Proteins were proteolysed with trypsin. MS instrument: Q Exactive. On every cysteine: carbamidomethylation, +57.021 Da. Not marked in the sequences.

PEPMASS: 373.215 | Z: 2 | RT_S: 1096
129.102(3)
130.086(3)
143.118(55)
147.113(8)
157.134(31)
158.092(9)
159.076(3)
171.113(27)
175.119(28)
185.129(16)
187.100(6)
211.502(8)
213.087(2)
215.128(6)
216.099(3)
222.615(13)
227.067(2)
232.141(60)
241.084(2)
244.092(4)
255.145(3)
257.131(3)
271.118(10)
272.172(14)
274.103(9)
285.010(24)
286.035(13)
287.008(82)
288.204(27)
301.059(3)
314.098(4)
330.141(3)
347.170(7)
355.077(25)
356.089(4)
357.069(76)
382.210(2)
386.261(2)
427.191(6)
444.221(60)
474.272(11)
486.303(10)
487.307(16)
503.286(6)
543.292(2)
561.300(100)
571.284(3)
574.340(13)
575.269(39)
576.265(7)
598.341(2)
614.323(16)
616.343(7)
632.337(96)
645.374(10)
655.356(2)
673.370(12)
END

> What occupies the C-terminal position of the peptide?
R, that is, arginine.

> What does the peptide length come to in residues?
7 residues.

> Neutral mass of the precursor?
744.415 Da, from (m/z − 1.00728) × 2.

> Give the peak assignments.
157.134: a_2 | 158.092: y_1-NH3 | 175.119: y_1 | 185.129: b_2 | 216.099: int ASG | 274.103: int SGE | 288.204: y_2 | 474.272: y_4 | 543.292: y_5-H2O | 561.300: y_5 | 614.323: y_6-H2O | 632.337: y_6

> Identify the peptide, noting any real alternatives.
#1 IASGELR [0.95]

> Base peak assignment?
The peak at m/z 561.300 belongs to y_5, i.e. the last 5 residues (SGELR), charge 1+.

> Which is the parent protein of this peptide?
Acyl-CoA dehydrogenase family protein (BruAb2_0433, Q578S6), residues 113 to 119.

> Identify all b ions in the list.
b2.